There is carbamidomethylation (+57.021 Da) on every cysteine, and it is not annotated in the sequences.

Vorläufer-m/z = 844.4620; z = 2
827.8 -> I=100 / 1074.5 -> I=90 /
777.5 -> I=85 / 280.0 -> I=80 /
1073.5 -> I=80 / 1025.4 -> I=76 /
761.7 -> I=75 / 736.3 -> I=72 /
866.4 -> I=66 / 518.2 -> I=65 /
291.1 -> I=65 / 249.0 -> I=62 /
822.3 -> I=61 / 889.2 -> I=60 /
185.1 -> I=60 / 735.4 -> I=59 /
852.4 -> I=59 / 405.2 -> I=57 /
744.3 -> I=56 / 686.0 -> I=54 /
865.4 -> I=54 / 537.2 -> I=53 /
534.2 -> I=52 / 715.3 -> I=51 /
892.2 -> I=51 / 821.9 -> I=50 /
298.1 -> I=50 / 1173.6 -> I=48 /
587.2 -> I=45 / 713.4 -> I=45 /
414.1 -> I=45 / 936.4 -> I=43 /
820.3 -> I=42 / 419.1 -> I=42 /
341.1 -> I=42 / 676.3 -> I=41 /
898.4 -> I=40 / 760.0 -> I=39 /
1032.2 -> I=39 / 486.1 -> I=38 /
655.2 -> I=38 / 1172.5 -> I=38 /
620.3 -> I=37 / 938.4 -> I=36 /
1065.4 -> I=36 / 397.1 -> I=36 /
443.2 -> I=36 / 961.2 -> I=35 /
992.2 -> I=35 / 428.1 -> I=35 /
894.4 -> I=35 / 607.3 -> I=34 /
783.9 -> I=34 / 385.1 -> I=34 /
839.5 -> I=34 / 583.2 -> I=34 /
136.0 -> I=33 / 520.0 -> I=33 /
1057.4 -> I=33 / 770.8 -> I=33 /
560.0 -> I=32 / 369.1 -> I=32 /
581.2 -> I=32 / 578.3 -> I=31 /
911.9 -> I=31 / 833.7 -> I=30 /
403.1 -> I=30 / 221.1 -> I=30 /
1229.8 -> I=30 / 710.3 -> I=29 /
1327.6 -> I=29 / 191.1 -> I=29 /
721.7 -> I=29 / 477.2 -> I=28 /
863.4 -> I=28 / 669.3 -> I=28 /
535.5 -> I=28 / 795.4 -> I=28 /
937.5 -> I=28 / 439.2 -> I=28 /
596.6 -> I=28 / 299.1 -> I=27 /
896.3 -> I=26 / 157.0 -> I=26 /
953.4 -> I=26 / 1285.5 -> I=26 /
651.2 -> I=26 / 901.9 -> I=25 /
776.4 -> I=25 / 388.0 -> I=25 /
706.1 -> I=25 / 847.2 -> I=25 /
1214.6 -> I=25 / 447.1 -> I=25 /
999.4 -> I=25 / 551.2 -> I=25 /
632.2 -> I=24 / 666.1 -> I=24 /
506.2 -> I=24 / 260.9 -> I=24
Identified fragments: 291.1 -> y3, 405.2 -> y4, 518.2 -> y5, 865.4 -> y8, 936.4 -> y9, 1073.5 -> y10, 537.2 -> y10^2+, 1172.5 -> y11, 735.4 -> y14^2+, 770.8 -> y15^2+, 403.1 -> b4, 894.4 -> b9, 1057.4 -> b10, 388.0 -> y4-NH3, 776.4 -> y7-H2O, 385.1 -> b4-H2O, 191.1 -> a2, 795.4 -> a8, 136.0 -> imm Y, 937.5 -> y9 13C
Top hit: FAPSIVHAAYLINSGK
ID confidence: near certain, 99%
Modifications: none
Calculated mass: 1686.9093 Da
Bond coverage: 12 of 15
From protein: Oxidoreductase-like (Tery_4981, Q10V29)
Residues: 127-142
Order not shown by the fragments: P3-S4, S14-K16

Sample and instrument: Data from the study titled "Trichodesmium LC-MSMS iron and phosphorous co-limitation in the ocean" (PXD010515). Taxonomy: Trichodesmium erythraeum IMS101. The sample: strain: IMS101. Cleaved with trypsin. Acquisition instrument: Orbitrap Fusion. Fragment m/z values are accurate only to about 0.5.